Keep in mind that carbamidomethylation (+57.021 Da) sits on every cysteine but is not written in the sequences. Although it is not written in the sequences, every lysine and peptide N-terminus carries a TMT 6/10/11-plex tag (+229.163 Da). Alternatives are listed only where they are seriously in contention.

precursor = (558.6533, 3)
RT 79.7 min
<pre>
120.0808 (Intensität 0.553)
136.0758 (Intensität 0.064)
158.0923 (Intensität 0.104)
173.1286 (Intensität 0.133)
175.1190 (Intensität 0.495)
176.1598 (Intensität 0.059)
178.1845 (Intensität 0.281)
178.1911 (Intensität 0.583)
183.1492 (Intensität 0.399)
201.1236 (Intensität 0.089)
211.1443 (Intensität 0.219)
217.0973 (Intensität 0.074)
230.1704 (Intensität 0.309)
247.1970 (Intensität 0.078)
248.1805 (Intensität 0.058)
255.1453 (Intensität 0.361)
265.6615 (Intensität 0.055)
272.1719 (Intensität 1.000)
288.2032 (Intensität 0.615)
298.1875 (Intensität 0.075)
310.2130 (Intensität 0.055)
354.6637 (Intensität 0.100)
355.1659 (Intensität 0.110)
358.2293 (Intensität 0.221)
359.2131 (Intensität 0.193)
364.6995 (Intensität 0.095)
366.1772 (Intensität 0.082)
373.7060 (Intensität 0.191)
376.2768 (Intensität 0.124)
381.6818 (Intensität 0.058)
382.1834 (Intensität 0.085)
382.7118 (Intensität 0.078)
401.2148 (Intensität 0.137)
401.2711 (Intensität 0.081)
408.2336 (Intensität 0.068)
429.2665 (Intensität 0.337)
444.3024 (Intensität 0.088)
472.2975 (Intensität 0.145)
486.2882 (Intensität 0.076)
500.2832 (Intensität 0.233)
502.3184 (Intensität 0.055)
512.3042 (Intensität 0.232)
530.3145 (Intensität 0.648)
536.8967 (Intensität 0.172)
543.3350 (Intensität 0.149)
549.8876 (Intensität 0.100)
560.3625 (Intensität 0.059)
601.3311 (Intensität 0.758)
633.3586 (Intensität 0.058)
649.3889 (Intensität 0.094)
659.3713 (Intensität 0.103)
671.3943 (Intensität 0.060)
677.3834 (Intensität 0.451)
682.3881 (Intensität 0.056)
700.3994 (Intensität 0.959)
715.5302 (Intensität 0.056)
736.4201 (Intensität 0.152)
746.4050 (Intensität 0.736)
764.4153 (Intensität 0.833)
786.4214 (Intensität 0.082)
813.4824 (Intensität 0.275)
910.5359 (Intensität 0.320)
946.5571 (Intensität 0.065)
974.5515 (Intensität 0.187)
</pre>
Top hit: QATFSPIVTVEPR
Certainty: 99%
Alternative assignments: -
Elemental formula: C73[13C]4H125N18[15N]O22; Matched intensity: 72%; Protein match: Ankyrin-1 (ANK1, P16157); Protein positions: 1125-1137; Taxon: Homo sapiens; Measured neutral mass: 1672.938 Da
Marked peaks: 175.1190 = y1; 272.1719 = y2; 401.2148 = y3; 500.2832 = y4; 601.3311 = y5; 700.3994 = y6; 813.4824 = y7; 910.5359 = y8; 358.2293 = b1; 429.2665 = b2; 530.3145 = b3; 677.3834 = b4; 764.4153 = b5; 974.5515 = b7; 158.0923 = y1-NH3; 255.1453 = y2-NH3; 682.3881 = y6-H2O; 512.3042 = b3-H2O; 659.3713 = b4-H2O; 746.4050 = b5-H2O; 401.2711 = a2; 502.3184 = a3; 649.3889 = a4; 736.4201 = a5; 946.5571 = a7; 173.1286 = int(VT-CO); 183.1492 = int(PI-CO); 201.1236 = int(VT); 211.1443 = int(PI); 310.2130 = int(PIV); 120.0808 = F immonium; 230.1704 = whole tag

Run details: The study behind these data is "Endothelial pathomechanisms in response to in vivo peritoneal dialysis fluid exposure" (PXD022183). The sample was sourced from Homo sapiens. The digesting enzyme was trypsin. The peptide ions were fragmented by HCD; the mass spectrometer was Q Exactive.